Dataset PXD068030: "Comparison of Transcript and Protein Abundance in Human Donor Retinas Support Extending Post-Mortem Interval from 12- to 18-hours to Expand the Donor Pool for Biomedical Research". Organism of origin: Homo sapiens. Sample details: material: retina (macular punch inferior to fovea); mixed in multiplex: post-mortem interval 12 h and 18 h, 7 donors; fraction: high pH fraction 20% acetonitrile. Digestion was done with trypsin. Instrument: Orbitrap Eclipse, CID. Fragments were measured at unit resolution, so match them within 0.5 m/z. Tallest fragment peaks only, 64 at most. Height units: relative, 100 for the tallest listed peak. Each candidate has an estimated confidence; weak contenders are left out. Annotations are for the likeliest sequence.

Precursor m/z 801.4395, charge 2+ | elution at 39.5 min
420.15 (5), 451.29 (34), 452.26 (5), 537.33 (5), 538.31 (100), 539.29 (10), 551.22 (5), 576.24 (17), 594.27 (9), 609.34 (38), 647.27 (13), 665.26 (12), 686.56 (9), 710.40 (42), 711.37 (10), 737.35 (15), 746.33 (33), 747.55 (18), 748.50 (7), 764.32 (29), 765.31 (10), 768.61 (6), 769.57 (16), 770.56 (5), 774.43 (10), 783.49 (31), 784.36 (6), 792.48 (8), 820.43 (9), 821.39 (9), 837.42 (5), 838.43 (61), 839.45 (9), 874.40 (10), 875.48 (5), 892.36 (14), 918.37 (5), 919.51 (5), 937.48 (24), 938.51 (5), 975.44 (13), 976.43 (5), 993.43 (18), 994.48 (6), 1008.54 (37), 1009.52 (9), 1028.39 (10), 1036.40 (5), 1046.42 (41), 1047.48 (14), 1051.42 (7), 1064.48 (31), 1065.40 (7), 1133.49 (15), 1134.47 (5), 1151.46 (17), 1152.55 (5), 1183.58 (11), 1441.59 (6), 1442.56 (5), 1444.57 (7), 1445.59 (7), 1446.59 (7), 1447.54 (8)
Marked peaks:
| m/z | ion |
|---|---|
| 451.29 | y1 |
| 452.26 | y1 isotope |
| 538.31 | y2 |
| 539.29 | y2 isotope |
| 576.24 | b5-H2O |
| 594.27 | b5 |
| 609.34 | y3 |
| 647.27 | b6-H2O |
| 665.26 | b6 |
| 686.56 | y10(2+) |
| 710.40 | y4 |
| 711.37 | y4 isotope |
| 746.33 | b7-H2O |
| 764.32 | b7 |
| 765.31 | b7 isotope |
| 792.48 | precursor-H2O(2+) |
| 820.43 | y5-H2O |
| 838.43 | y5 |
| 839.45 | y5 isotope |
| 874.40 | b8-H2O |
| 892.36 | b8 |
| 937.48 | y6 |
| 938.51 | y6 isotope |
| 975.44 | b9-H2O |
| 993.43 | b9 |
| 994.48 | b9 isotope |
| 1008.54 | y7 |
| 1009.52 | y7 isotope |
| 1036.40 | a10 |
| 1046.42 | b10-H2O |
| 1064.48 | b10 |
| 1065.40 | b10 isotope |
| 1133.49 | b11-H2O |
| 1151.46 | b11 |
| 1152.55 | b11 isotope |
Putative peptide: TEYTVAVQTASK[TMTpro]
Match confidence: very high, 99%
Elemental formula: C64[13C]7H117N15[15N]2O24
Precursor error: +0.7 ppm
Backbone bonds with an ion: 8 of 11
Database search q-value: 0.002
Source protein: Phytanoyl-CoA hydroxylase-interacting protein-like (PHYHIPL, Q96FC7)
Location: 128-139
Organism: Homo sapiens